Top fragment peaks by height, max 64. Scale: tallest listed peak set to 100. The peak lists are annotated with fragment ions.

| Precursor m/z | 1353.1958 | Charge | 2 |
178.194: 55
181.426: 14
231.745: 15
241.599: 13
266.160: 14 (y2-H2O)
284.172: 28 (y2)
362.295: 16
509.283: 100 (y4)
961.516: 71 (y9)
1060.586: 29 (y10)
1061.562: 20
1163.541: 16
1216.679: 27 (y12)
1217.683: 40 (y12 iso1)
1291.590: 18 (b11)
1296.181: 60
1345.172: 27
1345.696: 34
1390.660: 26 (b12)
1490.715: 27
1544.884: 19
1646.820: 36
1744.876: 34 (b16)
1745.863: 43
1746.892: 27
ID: DPEIQEALHEEVVGVVPAGQVPQHK
Estimated confidence: 90%
Other possibilities: -
Modified residues: none
Chemical formula: C119H189N33O39
Calculated monoisotopic mass: 2704.3820 Da
Backbone bonds with an ion: 7 of 24
Precursor neutral mass: 2704.377 Da
Order not shown by the fragments: D1-E11, G14-V15, P17-V21, P22-Q23, H24-K25

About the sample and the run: organism=Homo sapiens. The sample: material: retinal pigment epithelium, organelle-enriched fraction; clinical group: no AMD (Minnesota Grading System stage 1). Peptides were produced with trypsin as the protease. MS used: Orbitrap Fusion Lumos.